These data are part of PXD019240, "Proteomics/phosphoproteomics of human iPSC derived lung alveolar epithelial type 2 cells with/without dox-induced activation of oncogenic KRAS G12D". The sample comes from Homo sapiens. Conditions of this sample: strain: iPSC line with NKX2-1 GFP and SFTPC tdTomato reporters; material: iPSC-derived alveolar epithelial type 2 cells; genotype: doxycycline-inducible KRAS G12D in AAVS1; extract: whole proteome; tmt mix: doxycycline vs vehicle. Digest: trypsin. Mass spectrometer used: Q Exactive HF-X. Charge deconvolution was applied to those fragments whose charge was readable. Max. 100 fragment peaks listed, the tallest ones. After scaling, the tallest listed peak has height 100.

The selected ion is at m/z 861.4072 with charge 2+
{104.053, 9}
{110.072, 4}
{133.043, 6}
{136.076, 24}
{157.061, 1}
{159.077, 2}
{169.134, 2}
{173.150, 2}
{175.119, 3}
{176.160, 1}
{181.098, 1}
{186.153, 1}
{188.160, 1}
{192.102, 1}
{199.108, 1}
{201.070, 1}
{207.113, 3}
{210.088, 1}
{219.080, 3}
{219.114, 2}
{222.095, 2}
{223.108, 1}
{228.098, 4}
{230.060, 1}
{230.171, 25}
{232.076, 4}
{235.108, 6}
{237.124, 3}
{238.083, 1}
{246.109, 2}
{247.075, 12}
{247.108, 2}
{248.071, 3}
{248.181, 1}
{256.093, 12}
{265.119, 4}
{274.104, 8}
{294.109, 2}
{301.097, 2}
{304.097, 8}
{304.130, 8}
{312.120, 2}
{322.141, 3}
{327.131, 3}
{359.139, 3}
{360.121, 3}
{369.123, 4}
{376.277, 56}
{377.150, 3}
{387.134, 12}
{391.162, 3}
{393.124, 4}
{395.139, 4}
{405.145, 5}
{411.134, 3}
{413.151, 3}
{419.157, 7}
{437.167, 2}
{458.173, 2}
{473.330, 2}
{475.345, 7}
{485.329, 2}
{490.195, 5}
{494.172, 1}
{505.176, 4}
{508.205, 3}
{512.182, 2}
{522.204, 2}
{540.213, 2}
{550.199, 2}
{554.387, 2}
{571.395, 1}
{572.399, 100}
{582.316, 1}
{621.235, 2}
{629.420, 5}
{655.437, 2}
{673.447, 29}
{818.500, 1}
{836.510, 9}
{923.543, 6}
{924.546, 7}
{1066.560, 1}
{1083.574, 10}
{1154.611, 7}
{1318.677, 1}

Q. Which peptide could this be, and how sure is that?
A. MDGTYAC(cam)SYTPVK(tmt)
Confidence in the match: 0.99

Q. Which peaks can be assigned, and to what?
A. 376.277 (y(1)) | 475.345 (y(2)) | 572.399 (y(3)) | 673.447 (y(4)) | 836.510 (y(5)) | 923.543 (y(6)) | 1083.574 (y(7)) | 1154.611 (y(8)) | 247.075 (b(2)) | 304.097 (b(3)) | 405.145 (b(4)) | 554.387 (y(3)-H2O) | 655.437 (y(4)-H2O) | 818.500 (y(5)-H2O) | 387.134 (b(4)-H2O) | 550.199 (b(5)-H2O) | 621.235 (b(6)-H2O) | 219.080 (a(2)) | 377.150 (a(4)) | 159.077 (int. GT) | 181.098 (int. TP-H2O) | 199.108 (int. TP) | 207.113 (int. YA-CO) | 230.060 (int. C(cam)S-H2O) | 232.076 (int. AC(cam)) | 235.108 (int. YA) | 237.124 (int. TY-CO) | 247.108 (int. TY-H2O) | 248.071 (int. C(cam)S) | 256.093 (int. DGT-H2O) | 265.119 (int. TY) | 274.104 (int. DGT) | 304.130 (int. GTY-H2O) | 322.141 (int. GTY) | 393.124 (int. C(cam)SY-H2O) | 395.139 (int. YAC(cam)) | 411.134 (int. C(cam)SY) | 437.167 (int. DGTY) | 512.182 (int. C(cam)SYT) | 104.053 (imm(M)) | 133.043 (imm(C(cam))) | 136.076 (imm(Y)) | 230.171 (tag ion)